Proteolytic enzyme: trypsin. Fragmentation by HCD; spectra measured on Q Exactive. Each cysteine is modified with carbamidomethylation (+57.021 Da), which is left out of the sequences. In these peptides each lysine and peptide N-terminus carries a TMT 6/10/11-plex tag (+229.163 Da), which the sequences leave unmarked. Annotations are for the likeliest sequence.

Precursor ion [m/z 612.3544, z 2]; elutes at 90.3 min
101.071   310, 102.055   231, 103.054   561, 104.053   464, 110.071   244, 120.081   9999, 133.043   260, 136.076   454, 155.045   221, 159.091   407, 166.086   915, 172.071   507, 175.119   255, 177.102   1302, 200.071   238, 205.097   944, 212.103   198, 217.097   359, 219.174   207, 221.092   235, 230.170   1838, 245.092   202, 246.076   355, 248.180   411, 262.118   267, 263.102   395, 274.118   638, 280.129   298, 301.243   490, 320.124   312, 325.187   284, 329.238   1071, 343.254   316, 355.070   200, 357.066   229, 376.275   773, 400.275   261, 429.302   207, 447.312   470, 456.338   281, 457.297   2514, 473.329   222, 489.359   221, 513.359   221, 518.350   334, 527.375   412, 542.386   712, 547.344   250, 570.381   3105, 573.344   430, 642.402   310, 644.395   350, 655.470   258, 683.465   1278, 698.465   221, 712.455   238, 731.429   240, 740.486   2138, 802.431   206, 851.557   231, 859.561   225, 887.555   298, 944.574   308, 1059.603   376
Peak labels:
166.086  y1 +F
280.129  y2 +N
329.238  b1 +V
457.297  b2 +Q
570.381  b3 +L
683.465  b4 +I
740.486  b5 +G
887.555  b6 +F
944.574  b7 +G
262.118  y2-H2O
263.102  y2-NH3
320.124  y3-NH3
301.243  a1
429.302  a2
542.386  a3
655.470  a4
859.561  a6
172.071  int(GN)
177.102  int(GF-CO)
205.097  int(GF)
101.071  imm. Q
120.081  imm. F
230.170  cleaved tag
Plausible peptides:
* VQLIGFGNF [99%]
Molecular formula: C56[13C]4H91N12[15N]O14; Monoisotopic mass: 1222.6913 Da; Error: +2.4 ppm; Matched intensity: 70%; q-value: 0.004; Measured neutral mass: 1222.694 Da